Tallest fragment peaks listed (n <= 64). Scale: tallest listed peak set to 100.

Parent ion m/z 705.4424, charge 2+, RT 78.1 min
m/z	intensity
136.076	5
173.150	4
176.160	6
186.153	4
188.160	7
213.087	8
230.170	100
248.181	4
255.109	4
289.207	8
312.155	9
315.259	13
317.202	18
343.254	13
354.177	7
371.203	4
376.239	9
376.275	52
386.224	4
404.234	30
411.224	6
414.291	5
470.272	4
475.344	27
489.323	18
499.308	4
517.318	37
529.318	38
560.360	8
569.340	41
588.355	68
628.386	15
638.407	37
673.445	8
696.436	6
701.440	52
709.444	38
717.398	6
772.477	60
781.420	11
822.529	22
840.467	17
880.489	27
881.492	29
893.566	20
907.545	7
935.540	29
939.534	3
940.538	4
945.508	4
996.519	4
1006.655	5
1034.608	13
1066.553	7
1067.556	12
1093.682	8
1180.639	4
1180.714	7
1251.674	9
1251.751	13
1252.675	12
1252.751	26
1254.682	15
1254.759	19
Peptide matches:
1) [TMT6plex]-SSLALAYVK[TMT6plex]	99%
Mods: a TMT 6/10/11-plex tag on the N-terminus and a TMT 6/10/11-plex tag on K9 | Chemical formula: C60[13C]8H114N12[15N]2O17 | Precursor error: +0.5 ppm | Intensity explained: 62% | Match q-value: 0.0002 | Protein's organism: Drosophila melanogaster | Precursor neutral mass: 1408.870 Da | Stretches of unproven order: none
Peak labels:
| m/z | ion |
|---|---|
| 136.076 | imm. Y |
| 230.170 | tag ion |
| 289.207 | a1 |
| 317.202 | b1 |
| 376.239 | a2 |
| 376.275 | y1 |
| 386.224 | b2-18 |
| 404.234 | b2 |
| 475.344 | y2 |
| 489.323 | a3 |
| 499.308 | b3-18 |
| 517.318 | b3 |
| 560.360 | a4 |
| 588.355 | b4 |
| 638.407 | y3 |
| 673.445 | a5 |
| 696.436 | prec-18^2 |
| 701.440 | b5 |
| 709.444 | y4 |
| 772.477 | b6 |
| 822.529 | y5 |
| 893.566 | y6 |
| 907.545 | a7 |
| 935.540 | b7 |
| 1006.655 | y7 |
| 1034.608 | b8 |
| 1093.682 | y8 |

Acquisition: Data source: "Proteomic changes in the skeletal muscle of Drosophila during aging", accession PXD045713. Species of origin: Drosophila melanogaster. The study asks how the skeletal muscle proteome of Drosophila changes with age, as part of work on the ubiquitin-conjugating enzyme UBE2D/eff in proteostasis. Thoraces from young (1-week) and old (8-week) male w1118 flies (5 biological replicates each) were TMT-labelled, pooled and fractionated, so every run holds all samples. Sample conditions: run type: fraction series; strain: w1118; material: thorax (skeletal muscle), male; mixed conditions: age 1 week and 8 weeks; fraction: 9. Cleaved with trypsin. These are HCD spectra acquired on Orbitrap Fusion.